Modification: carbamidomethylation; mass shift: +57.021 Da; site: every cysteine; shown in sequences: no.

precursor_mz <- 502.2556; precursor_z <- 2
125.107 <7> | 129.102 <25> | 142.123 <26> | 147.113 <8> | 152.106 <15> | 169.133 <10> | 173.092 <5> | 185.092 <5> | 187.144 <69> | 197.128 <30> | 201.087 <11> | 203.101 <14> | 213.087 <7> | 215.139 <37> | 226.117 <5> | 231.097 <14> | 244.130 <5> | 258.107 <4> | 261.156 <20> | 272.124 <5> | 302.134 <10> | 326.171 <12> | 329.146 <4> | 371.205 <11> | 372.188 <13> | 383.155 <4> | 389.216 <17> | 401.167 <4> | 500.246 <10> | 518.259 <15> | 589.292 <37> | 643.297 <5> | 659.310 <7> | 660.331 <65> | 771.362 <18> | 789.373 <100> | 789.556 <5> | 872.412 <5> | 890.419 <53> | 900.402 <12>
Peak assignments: 147.113: y1 +K, 261.156: y2 +N, 389.216: y3 +Q, 518.259: y4 +E, 589.292: y5 +A, 660.331: y6 +A, 789.373: y7 +E, 890.419: y8 +T, 215.139: b2 +LT, 129.102: y1-H2O, 244.130: y2-NH3, 371.205: y3-H2O, 372.188: y3-NH3, 500.246: y4-H2O, 643.297: y6-NH3, 771.362: y7-H2O, 872.412: y8-H2O, 197.128: b2-H2O, 326.171: b3-H2O, 187.144: a2, 173.092: int EA-CO, 201.087: int EA, 203.101: int TE-CO, 213.087: int TE-H2O, 231.097: int TE, 258.107: int EQ, 272.124: int EAA, 302.134: int TEA, 329.146: int AEQ, 401.167: int EAAE
Peptide candidates:
#1 LTEAAEQNK - 0.99
Mods: none; Elemental formula: C41H70N12O17; Monoisotopic mass: 1002.4982 Da; Share of listed intensity explained: 87%; Precursor neutral mass: 1002.497 Da

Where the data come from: Species in the dataset: Homo sapiens and Mus musculus. Conditions of this sample: strain: C57BL/6; material: cerebellum; genotype: wild type; extract: whole tissue lysate (8 M urea); method: Orbitrap Exploris 480. The protein sample was treated with trypsin for digestion. Fragmentation was done with HCD.